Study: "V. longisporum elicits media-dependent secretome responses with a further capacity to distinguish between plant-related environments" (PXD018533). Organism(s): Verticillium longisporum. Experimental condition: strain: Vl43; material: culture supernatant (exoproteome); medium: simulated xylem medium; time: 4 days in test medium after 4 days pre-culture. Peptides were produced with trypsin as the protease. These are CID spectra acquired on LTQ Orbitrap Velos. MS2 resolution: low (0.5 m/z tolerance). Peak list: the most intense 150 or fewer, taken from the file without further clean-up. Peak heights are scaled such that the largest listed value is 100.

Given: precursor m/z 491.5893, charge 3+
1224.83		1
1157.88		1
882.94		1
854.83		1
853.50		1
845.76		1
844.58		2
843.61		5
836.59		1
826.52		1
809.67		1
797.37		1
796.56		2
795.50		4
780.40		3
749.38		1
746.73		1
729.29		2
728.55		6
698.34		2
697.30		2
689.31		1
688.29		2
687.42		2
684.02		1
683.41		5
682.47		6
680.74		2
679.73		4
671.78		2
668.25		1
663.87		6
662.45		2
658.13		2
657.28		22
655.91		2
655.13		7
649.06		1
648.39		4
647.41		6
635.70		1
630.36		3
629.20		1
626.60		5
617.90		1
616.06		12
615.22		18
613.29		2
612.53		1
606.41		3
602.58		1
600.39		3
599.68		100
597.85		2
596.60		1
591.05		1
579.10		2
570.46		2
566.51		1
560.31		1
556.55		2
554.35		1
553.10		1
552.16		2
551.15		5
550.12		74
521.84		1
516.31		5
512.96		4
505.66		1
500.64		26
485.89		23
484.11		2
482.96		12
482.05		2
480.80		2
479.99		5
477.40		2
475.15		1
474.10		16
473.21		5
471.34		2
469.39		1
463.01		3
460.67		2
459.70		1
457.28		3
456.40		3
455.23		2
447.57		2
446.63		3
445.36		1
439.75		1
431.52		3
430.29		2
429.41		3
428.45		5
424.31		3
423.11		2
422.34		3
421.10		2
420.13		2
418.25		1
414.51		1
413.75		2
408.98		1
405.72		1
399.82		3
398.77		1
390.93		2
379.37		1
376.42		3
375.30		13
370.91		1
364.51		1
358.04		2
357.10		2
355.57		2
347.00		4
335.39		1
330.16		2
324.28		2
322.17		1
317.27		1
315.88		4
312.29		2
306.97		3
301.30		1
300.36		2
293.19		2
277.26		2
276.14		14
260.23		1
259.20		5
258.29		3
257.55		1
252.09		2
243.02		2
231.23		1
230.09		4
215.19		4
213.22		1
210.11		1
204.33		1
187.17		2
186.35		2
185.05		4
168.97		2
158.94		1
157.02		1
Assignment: C[Carbamidomethyl]DVVRPVSENLGK
Confidence: secure
Modifications: carbamidomethylation on C1 | Monoisotopic mass: 1471.7453 Da | Intensity explained: 50% | Backbone bonds with an ion: 7 of 12 | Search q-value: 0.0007 | Precursor neutral mass: 1471.746 Da
Labelled peaks:
276.14  b2
324.28  y6^2
375.30  b3
376.42  b3 iso1
422.34  y8^2
474.10  b4
475.15  b4 iso1
485.89  parent-18^3
500.64  y9^2
550.12  y10^2
599.68  y11^2
630.36  b5
647.41  y6
657.28  y12^2
663.87  b12^2
843.61  y8
844.58  y8 iso1